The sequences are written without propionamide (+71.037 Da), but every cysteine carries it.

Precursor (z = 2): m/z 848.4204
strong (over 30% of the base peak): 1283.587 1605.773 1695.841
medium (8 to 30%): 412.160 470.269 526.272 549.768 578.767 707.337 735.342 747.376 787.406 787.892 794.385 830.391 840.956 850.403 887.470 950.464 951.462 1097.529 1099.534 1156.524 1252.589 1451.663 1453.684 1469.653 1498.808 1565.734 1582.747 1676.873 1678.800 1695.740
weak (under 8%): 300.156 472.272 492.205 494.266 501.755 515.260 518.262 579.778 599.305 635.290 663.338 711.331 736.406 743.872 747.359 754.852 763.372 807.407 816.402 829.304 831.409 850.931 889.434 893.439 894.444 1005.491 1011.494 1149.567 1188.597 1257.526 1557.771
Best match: ILGEGEFGSVM[+15.9949]EGNLK, 0.99
Mods: oxidation on M11
Precursor error: +4.5 ppm
Matched intensity: 22%
Bond coverage: 8 of 15
Protein: Tyrosine-protein kinase Mer (MERTK, Q12866)
Species: Homo sapiens
Stretches of unproven order: G3-E4, S9-V10, M11-K16
Ions assigned:
* 300.156 = LGE internal
* 470.269 = b5
* 599.305 = b6
* 707.337 = y6
* 735.342 = y14++
* 893.439 = y8
* 950.464 = y9
* 1097.529 = y10
* 1283.587 = y12
* 1451.663 = y14-H2O
* 1469.653 = y14
* 1565.734 = y15-NH3
* 1582.747 = y15

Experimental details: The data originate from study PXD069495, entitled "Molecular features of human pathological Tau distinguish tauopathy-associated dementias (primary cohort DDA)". The sample under study is from Homo sapiens. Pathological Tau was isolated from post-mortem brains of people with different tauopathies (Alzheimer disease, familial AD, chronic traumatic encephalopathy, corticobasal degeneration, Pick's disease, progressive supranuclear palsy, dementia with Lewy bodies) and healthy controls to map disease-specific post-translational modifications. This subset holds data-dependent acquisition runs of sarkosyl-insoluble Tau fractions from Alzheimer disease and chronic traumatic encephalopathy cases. Conditions of this sample: material: cerebral cortex; clinical group: chronic traumatic encephalopathy; extract: sarkosyl-insoluble fraction. The sample was digested using trypsin. Acquired on timsTOF Pro.